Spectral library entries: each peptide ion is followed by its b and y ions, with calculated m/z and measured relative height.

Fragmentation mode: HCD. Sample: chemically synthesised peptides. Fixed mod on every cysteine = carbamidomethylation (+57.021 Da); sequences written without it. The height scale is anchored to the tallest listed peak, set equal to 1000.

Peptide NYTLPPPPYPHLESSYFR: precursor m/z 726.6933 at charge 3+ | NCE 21
175.119/1 <y1>, 278.114/114 <b2>, 379.161/71 <b3>,
492.245/53 <b4>, 519.754/1 <y8²⁺>, 568.280/5 <y9²⁺>,
572.283/2 <y4>, 589.298/6 <b5>, 649.812/1 <y10²⁺>,
659.315/2 <y5>, 686.351/1 <b6>, 698.338/2 <y11²⁺>,
746.865/59 <y12²⁺>, 788.357/1 <y6>, 795.391/73 <y13²⁺>,
843.917/1000 <y14²⁺>, 900.459/48 <y15²⁺>, 950.983/34 <y16²⁺>,
1038.500/1 <y8>, 1135.553/2 <y9>, 1395.669/1 <y11>,
1492.722/3 <y12>, 1589.775/2 <y13>

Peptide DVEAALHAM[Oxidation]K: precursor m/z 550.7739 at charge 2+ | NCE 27
147.113/109 <y1>, 215.103/994 <b2>, 294.148/94 <y2>,
308.168/7 <y5²⁺>, 343.686/27 <y6²⁺>, 344.145/490 <b3>,
365.185/228 <y3>, 379.205/109 <y7²⁺>, 415.182/273 <b4>,
443.726/749 <y8²⁺>, 477.721/7 <b9²⁺>, 486.219/236 <b5>,
493.260/208 <y9²⁺>, 502.244/400 <y4>, 599.304/73 <b6>,
615.328/356 <y5>, 686.365/551 <y6>, 736.362/104 <b7>,
757.403/807 <y7>, 807.400/77 <b8>, 886.445/1000 <y8>,
954.435/100 <b9>

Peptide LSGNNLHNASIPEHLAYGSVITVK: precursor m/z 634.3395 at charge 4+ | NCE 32
147.113/326 <y1>, 201.123/428 <b2>, 246.181/194 <y2>,
258.145/32 <b3>, 347.229/319 <y3>, 460.313/102 <y4>,
461.230/39 <b9²⁺>, 486.231/79 <b5>, 495.580/40 <b14³⁺>,
559.381/30 <y5>, 594.343/380 <y11²⁺>, 646.014/72 <y18³⁺>,
646.413/38 <y6>, 683.709/30 <y19³⁺>, 692.348/26 <b20³⁺>,
703.435/323 <y7>, 707.390/673 <y13²⁺>, 721.723/65 <y20³⁺>,
736.374/18 <b7>, 742.866/225 <b14²⁺>, 759.738/44 <y21³⁺>,
763.932/63 <y14²⁺>, 778.745/344 <y22³⁺>, 796.748/22 <b23³⁺>,
799.408/31 <b15²⁺>, 807.448/65 <y15²⁺>, 807.756/704 <y23³⁺>,
842.967/122 <y16²⁺>, 866.498/566 <y8>, 899.989/167 <y17²⁺>,
921.454/109 <b9>, 937.535/1000 <y9>, 968.518/177 <y18²⁺>,
1008.486/196 <b10>, 1025.060/39 <y19²⁺>, 1038.019/30 <b20²⁺>,
1050.619/442 <y10>, 1121.570/38 <b11>, 1187.678/68 <y11>,
1413.774/163 <y13>

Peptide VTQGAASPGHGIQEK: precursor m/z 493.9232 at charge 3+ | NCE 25
147.113/22 <y1>, 201.123/244 <b2>, 276.155/21 <y2>,
329.182/12 <b3>, 356.193/33 <y6²⁺>, 384.704/9 <y7²⁺>,
386.203/22 <b4>, 404.214/22 <y3>, 433.230/314 <y8²⁺>,
457.241/8 <b5>, 476.746/235 <y9²⁺>, 482.236/40 <b11²⁺>,
512.265/147 <y10²⁺>, 517.298/8 <y4>, 538.778/8 <b12²⁺>,
547.783/140 <y11²⁺>, 574.320/85 <y5>, 576.294/1000 <y12²⁺>,
640.323/460 <y13²⁺>, 667.328/2 <b14²⁺>, 690.847/308 <y14²⁺>,
711.378/22 <y6>, 768.400/28 <y7>, 865.453/226 <y8>,
952.485/67 <y9>, 1023.522/40 <y10>, 1094.559/8 <y11>,
1151.580/22 <y12>

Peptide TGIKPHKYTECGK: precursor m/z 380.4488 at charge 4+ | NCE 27
147.113/129 <y1>, 159.076/111 <b2>, 364.165/114 <y3>,
416.545/168 <y10³⁺>, 443.210/84 <y7²⁺>, 473.247/1000 <y12³⁺>,
511.740/99 <y8²⁺>, 560.266/641 <y9²⁺>, 594.255/194 <y5>,
624.314/137 <y10²⁺>, 757.319/190 <y6>, 885.413/76 <y7>